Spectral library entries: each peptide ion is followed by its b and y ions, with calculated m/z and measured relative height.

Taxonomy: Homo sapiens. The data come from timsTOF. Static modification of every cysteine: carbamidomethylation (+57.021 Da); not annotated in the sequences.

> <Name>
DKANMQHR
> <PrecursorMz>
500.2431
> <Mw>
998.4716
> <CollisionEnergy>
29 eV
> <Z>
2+
#m/z,Int.,annotation
312.178,118,y2
315.166,137,b3
429.209,102,b4
440.236,201,y3
560.250,60,b5
571.277,411,y4
685.320,706,y5
688.308,83,b6
756.357,999,y6
825.367,97,b7
END

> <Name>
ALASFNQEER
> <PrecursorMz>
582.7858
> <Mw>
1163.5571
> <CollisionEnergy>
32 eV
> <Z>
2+
#m/z,Int.,annotation
256.166,440,b3
304.162,315,y2
433.204,456,y3
490.266,260,b5
561.263,370,y4
675.306,476,y5
822.374,680,y6
909.406,590,y7
980.443,999,y8
990.453,102,b9
1093.527,205,y9
END

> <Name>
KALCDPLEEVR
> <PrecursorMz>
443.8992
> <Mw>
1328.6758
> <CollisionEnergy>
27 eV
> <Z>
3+
#m/z,Int.,annotation
274.187,999,y2
294.644,360,b5^2
313.223,299,b3
403.230,899,y3
429.222,191,y7^2
473.254,69,b4
532.273,670,y4
588.281,562,b5
645.357,582,y5
685.334,280,b6
742.409,199,y6
798.418,188,b7
927.460,188,b8
END

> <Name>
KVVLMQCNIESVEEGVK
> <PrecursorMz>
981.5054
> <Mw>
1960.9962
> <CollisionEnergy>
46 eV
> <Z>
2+
#m/z,Int.,annotation
327.239,482,b3
432.245,421,y4
440.323,544,b4
561.288,605,y5
571.364,999,b5
660.356,360,y6
699.422,741,b6
747.388,258,y7
876.431,428,y8
973.496,224,b8
1086.580,394,b9
1103.558,578,y10
1302.654,353,b11
1391.647,380,y12
END

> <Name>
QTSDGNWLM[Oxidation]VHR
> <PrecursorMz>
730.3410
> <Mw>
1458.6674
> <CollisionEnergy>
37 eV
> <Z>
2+
#m/z,Int.,annotation
411.246,947,y3
489.194,999,b5
558.282,467,y4
603.237,597,b6
671.366,739,y5
857.445,467,y6
1143.536,558,y9
END

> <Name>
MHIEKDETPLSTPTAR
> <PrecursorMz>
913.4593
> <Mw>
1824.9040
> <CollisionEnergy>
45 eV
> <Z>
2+
#m/z,Int.,annotation
269.107,673,b2
382.191,741,b3
511.233,428,b4
545.304,999,y5
639.328,374,b5
754.355,415,b6
842.473,496,y8
883.398,415,b7
984.445,421,b8
1187.590,550,y11
1315.685,340,y12
1444.728,238,y13
END

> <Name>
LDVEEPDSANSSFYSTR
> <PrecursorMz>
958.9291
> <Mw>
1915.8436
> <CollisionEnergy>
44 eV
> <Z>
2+
#m/z,Int.,annotation
363.199,649,y3
457.229,608,b4
526.262,999,y4
586.272,484,b5
760.362,474,y6
847.394,566,y7
885.384,762,b8
961.437,598,y8
1032.474,93,y9
1331.586,700,y12
END

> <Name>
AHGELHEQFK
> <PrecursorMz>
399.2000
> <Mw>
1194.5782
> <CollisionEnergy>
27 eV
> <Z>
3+
#m/z,Int.,annotation
266.125,213,b3
294.181,435,y2
395.167,905,b4
401.216,990,y6^2
422.240,350,y3
494.248,999,y8^2
508.251,154,b5
525.244,572,b9^2
551.282,709,y4
645.310,427,b6
688.341,802,y5
801.425,418,y6
987.489,85,y8
END

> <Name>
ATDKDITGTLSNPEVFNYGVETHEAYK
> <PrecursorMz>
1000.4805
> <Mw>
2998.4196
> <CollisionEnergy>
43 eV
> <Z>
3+
#m/z,Int.,annotation
381.213,778,y3
452.225,913,b9^2
510.256,403,y4
531.241,999,b5
609.304,730,b12^2
644.325,817,b6
655.804,106,y11^2
657.830,884,b13^2
729.338,643,y12^2
745.373,547,b7
748.362,135,y6
771.886,653,b15^2
778.873,768,y13^2
843.394,663,y14^2
877.405,432,y7
891.920,903,y15^2
902.442,557,b17^2
983.973,365,b18^2
992.458,682,y17^2
1033.495,423,y9
1178.558,451,y21^2
1217.601,663,b12
1310.601,86,y11
END

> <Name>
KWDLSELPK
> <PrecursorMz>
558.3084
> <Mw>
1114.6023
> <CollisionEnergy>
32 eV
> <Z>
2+
#m/z,Int.,annotation
244.166,325,y2
315.182,105,b2
357.250,246,y3
430.208,226,b3
486.292,103,y4
543.293,228,b4
573.324,303,y5
630.325,135,b5
686.408,188,y6
759.367,351,b6
801.435,999,y7
872.451,244,b7
969.504,71,b8
987.515,343,y8
END

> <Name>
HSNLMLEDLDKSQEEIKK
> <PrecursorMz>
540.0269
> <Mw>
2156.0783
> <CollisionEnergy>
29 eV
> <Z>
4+
#m/z,Int.,annotation
339.141,280,b3
388.292,319,y3
452.225,999,b4
495.285,323,y8^2
517.334,247,y4
552.798,429,y9^2
583.266,434,b5
609.340,523,y10^2
666.854,617,y11^2
696.350,361,b6
731.375,315,y12^2
787.917,332,y13^2
861.468,302,y7
END

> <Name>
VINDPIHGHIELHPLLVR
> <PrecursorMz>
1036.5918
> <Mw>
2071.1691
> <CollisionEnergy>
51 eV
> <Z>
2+
#m/z,Int.,annotation
597.408,161,y5
789.425,749,b7
847.551,384,y7
976.594,98,y8
983.506,999,b9
1089.678,259,y9
1283.758,259,y11
END